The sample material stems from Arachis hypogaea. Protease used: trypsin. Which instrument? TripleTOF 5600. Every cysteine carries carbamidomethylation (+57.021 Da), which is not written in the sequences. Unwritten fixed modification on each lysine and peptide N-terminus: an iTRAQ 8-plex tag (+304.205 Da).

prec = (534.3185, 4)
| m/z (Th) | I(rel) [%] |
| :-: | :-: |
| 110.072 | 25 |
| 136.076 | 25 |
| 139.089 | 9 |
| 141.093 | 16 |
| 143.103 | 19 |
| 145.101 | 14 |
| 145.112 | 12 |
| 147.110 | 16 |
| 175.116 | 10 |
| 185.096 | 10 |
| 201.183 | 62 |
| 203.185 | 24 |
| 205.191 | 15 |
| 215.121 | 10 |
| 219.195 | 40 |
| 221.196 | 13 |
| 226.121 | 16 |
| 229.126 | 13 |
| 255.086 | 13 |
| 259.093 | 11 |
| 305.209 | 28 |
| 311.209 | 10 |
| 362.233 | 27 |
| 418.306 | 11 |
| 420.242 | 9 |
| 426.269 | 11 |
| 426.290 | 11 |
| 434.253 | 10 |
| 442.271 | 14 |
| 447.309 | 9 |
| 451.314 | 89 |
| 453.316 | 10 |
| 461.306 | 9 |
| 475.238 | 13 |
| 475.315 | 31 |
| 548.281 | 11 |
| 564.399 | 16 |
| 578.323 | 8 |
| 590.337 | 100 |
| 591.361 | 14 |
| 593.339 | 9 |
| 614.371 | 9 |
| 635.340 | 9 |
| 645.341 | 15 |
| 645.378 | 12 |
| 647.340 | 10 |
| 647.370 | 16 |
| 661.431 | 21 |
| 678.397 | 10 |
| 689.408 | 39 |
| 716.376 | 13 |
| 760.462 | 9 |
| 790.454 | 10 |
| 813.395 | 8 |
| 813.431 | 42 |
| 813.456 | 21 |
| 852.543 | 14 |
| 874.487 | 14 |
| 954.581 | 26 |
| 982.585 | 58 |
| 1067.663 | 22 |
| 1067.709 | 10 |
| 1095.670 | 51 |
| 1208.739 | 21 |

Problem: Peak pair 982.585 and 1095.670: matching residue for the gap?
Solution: The difference is 113.085, which corresponds to leucine or isoleucine (L/I), residue mass 113.084.

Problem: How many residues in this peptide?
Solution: 14 residues long.

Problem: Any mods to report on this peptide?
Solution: None to report.

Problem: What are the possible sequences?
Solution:
  KGGMIILPAGIYHR, 99%

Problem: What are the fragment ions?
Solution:
imm. H 110.072
imm. Y 136.076
y1 175.116
intact tag 305.209
y3 475.238
y5 645.341
b7(2+) 661.431
y6 716.376
y7 813.431
b4 982.585
b5 1095.670
b6 1208.739